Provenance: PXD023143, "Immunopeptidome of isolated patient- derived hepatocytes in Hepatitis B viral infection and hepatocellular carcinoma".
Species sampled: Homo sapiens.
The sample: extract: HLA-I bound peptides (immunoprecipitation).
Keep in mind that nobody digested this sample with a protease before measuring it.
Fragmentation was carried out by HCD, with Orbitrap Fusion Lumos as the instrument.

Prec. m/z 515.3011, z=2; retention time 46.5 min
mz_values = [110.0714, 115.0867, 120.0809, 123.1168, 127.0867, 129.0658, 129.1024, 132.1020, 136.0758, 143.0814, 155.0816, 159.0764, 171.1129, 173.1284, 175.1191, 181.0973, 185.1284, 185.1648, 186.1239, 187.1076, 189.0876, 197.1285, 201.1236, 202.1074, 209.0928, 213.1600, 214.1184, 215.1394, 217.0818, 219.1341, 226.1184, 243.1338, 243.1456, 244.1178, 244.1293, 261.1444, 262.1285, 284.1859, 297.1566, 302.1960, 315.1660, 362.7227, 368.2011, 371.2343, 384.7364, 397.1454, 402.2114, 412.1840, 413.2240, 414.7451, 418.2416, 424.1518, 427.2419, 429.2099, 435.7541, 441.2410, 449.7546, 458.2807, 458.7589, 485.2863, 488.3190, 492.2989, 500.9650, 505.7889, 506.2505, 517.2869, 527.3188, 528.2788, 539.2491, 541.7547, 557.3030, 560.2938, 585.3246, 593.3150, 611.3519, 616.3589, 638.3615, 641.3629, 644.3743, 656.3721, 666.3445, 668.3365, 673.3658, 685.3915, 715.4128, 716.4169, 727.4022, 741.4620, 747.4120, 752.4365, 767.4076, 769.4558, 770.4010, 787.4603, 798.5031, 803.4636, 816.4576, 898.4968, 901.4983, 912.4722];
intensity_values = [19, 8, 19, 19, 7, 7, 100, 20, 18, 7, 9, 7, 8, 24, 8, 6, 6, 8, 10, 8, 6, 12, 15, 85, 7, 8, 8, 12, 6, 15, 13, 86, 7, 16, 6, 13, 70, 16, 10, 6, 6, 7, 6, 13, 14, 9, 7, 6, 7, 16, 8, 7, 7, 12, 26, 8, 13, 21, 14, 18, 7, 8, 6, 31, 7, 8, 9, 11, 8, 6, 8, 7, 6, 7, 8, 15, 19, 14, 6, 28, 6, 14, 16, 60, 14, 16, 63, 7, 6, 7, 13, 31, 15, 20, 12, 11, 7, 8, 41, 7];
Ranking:
- KNADKVLEL, 99%
Modifications: none
Molecular formula: C45H80N12O15
Matched intensity: 25%
Bonds covered: 8 of 8
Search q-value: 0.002
Neutral mass: 1028.588 Da
Order not fixed by the main ion series: none
Ion assignments: 132.1020 -> y1, 226.1184 -> b2-NH3, 243.1338 -> y2-H2O, 243.1456 -> b2, 261.1444 -> y2, 297.1566 -> b3-NH3, 315.1660 -> internal ADK, 412.1840 -> b4-NH3, 429.2099 -> b4, 441.2410 -> b8-NH3(2+), 449.7546 -> b8(2+), 557.3030 -> b5, 638.3615 -> b6-H2O, 656.3721 -> b6, 716.4169 -> y6, 741.4620 -> a7, 752.4365 -> b7-NH3, 769.4558 -> b7, 787.4603 -> y7, 898.4968 -> b8, 901.4983 -> y8